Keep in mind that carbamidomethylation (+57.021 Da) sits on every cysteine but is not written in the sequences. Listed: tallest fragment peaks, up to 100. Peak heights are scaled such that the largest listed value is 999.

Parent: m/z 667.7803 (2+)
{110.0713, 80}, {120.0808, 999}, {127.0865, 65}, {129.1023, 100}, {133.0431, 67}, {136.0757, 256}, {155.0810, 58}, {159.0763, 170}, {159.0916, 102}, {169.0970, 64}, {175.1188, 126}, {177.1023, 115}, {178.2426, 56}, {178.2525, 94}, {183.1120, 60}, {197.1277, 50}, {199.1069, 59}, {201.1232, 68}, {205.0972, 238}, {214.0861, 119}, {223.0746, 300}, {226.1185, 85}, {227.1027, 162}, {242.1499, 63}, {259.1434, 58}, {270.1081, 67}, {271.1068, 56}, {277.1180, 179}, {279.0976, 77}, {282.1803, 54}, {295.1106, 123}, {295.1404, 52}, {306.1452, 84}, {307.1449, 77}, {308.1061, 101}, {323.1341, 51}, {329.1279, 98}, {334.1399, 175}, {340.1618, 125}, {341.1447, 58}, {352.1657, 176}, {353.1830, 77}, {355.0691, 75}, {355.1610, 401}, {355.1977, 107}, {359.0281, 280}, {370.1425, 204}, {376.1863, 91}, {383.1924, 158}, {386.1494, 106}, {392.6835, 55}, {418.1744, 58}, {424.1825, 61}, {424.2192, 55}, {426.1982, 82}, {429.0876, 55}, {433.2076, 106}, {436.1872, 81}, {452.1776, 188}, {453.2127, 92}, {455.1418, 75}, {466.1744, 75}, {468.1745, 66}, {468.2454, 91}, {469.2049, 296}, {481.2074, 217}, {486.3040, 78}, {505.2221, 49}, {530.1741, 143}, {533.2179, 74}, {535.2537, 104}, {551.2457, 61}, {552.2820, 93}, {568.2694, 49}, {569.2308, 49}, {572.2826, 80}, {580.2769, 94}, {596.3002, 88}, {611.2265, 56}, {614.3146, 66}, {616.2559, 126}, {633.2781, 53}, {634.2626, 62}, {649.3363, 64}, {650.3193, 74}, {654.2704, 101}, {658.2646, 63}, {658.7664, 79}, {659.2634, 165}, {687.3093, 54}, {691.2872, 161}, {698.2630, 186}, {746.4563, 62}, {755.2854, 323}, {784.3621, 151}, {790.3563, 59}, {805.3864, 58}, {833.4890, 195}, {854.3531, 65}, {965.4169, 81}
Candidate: FGFEVGPACFM[Oxidation]G
Probability correct: 0.99
Modifications: oxidation on M11
Elemental formula: C61H83N13O17S2
Theoretical neutral mass: 1333.5471 Da
Share of listed intensity explained: 44%
From protein: Collagen alpha-1(V) chain (COL5A1, P20908)
Species: Homo sapiens
Stretches of unproven order: F1-G2, P7-A8, M11-G12
Peak assignments: {"223.07": "y2", "370.14": "y3", "530.17": "y4", "698.26": "y6", "755.29": "y7", "854.35": "y8", "205.10": "b2", "352.17": "b3", "481.21": "b4", "580.28": "b5", "805.39": "b8", "965.42": "b9", "159.08": "y2-CH4SO", "306.15": "y3-CH4SO", "466.17": "y4-CH4SO", "634.26": "y6-CH4SO", "691.29": "y7-CH4SO", "790.36": "y8-CH4SO", "177.10": "a2", "453.21": "a4", "552.28": "a5", "659.26": "prec-NH3^2+", "226.12": "int(GPA)", "329.13": "int(PAC)", "334.14": "int(GFE)", "376.19": "int(FEV)", "383.19": "int(EVGP)", "386.15": "int(GPAC)", "433.21": "int(GFEV)", "455.14": "int(CFM[Oxidation])", "120.08": "immonium F", "133.04": "immonium C(cam)"}

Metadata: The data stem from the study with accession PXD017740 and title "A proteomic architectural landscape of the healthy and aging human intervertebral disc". Species sampled: Homo sapiens. Spatial proteomics of human lumbar intervertebral discs from a young and an aged cadaver, sampling 11 locations (outer and inner annulus fibrosus, nucleus pulposus and transition zone) across three disc levels to build a reference proteome and describe age-related changes. Cleavage enzyme: trypsin. The spectra come from Orbitrap Fusion Lumos, and fragmentation was by HCD.